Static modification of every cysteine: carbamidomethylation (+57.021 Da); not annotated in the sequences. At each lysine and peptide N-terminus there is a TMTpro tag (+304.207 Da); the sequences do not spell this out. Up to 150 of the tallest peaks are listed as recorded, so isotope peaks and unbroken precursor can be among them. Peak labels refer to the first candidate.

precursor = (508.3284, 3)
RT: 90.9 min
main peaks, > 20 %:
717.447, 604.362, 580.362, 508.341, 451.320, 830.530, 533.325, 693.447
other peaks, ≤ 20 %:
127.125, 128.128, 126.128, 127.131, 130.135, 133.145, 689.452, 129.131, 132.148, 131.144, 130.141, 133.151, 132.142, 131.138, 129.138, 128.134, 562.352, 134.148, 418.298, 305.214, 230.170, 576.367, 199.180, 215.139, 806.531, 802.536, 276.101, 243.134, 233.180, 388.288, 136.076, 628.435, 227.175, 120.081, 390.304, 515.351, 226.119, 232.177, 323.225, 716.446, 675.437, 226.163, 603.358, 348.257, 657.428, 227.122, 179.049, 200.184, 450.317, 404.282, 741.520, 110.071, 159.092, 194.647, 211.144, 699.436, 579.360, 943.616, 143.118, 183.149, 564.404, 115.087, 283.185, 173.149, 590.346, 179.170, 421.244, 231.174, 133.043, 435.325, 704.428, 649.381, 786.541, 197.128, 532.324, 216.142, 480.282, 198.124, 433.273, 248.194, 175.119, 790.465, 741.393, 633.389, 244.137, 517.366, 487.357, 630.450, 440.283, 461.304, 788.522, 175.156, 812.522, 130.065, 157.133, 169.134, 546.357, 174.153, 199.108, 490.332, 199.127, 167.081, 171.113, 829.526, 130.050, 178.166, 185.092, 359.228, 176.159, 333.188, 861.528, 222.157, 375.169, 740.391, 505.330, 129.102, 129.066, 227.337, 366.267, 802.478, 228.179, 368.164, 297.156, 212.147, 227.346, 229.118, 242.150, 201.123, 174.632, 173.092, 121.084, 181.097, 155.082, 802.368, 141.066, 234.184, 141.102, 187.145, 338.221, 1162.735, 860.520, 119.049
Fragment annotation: y1 +K 451.320, y1++ 226.163, y2 +E 580.362, y3 +L 693.447, y4 +L 806.531, b1 +L 418.298, b2 +D 533.325, b3 +A 604.362, b4 +L 717.447, b5 +L 830.530, b6 +L 943.616, y2-H2O 562.352, y3-H2O 675.437, y3-H2O++ 338.221, y4-H2O 788.522, b4-H2O 699.436, b5-H2O 812.522, a1 390.304, a2 505.330, a3 576.367, a4 689.452, a5 802.536, LL-CO internal 199.180, LE-CO internal 215.139, LL internal 227.175, LE internal 243.134, intact tag 305.214, reporter ion 126.128, reporter ion 127.125, reporter ion 127.131, reporter ion 128.128, reporter ion 128.134, reporter ion 129.131, reporter ion 129.138, reporter ion 130.135, reporter ion 130.141, reporter ion 131.138, reporter ion 131.144, reporter ion 132.142, reporter ion 132.148, reporter ion 133.145, reporter ion 133.151, reporter ion 134.148, LL-CO internal M+1 200.184, LE-CO internal M+1 216.142, LL internal M+1 228.179, LE internal M+1 244.137
Peptide matches:
1. LDALLLEK (confident, 99%)
Modified residues: only the fixed ones; Elemental formula: C58[13C]14H125N11[15N]4O19; Intensity explained: 86%; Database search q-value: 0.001; Order not fixed by the main ion series: none

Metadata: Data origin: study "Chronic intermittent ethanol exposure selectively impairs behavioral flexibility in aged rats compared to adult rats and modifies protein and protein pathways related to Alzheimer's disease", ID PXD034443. Origin (species): Rattus norvegicus. Recorded for this sample: material: hippocampus; time: young adult (8 weeks old at start); tmt mix: ethanol gavage and water gavage rats; fraction: 12. Proteins were subjected to digestion with trypsin. Spectrometer: Q Exactive HF.